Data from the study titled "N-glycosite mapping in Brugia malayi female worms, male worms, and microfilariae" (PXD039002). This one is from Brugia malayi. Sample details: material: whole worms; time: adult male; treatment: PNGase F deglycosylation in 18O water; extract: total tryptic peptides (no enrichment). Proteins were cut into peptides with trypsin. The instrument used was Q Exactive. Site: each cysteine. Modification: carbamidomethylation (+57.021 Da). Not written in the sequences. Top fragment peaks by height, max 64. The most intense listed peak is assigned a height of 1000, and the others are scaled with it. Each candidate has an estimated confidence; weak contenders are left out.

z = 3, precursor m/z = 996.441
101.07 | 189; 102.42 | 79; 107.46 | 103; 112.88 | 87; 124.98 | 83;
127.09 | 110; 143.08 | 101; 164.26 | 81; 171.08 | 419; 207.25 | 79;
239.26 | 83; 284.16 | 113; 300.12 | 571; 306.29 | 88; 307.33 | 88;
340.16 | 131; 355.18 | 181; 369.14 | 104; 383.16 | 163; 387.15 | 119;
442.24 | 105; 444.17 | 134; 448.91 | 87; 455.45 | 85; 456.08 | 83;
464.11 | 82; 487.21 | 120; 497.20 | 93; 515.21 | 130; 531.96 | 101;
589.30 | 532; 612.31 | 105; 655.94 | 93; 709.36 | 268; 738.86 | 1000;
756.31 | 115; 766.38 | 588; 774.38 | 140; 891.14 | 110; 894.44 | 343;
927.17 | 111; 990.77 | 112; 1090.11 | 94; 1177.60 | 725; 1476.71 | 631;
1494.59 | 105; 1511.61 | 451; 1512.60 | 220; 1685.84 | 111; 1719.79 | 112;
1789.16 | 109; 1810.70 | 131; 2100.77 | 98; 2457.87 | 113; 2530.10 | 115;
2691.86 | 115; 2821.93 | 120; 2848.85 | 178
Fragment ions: {"y4": 442.24, "y6": 612.31, "y7": 709.36, "y7^2": 355.18, "y8": 766.38, "y9": 894.44, "y12": 1177.60, "y12^2": 589.30, "y15": 1476.71, "y15^2": 738.86, "y16^2": 774.38, "y18": 1719.79, "b4": 340.16, "b17": 1511.61, "b20": 1810.70, "b17-NH3": 1494.59, "a2": 127.09, "precursor-NH3^3": 990.77, "internal GP[+15.9949]-CO": 143.08, "internal GP[+15.9949]": 171.08, "internal P[+15.9949]GI": 284.16, "internal P[+15.9949]GE": 300.12, "imm(Q)": 101.07}
Top hit: GPQGP[+15.9949]P[+15.9949]GDAGM[+15.9949]PGTDGAP[+15.9949]GEP[+15.9949]GIQGPP[+15.9949]GP[+15.9949]PGR
Match probability: 0.15
Also possible: GPQGP[+15.9949]PGDAGM[+15.9949]P[+15.9949]GTDGAP[+15.9949]GEP[+15.9949]GIQGPP[+15.9949]GP[+15.9949]PGR 0.15
Precursor neutral mass: 2986.301 Da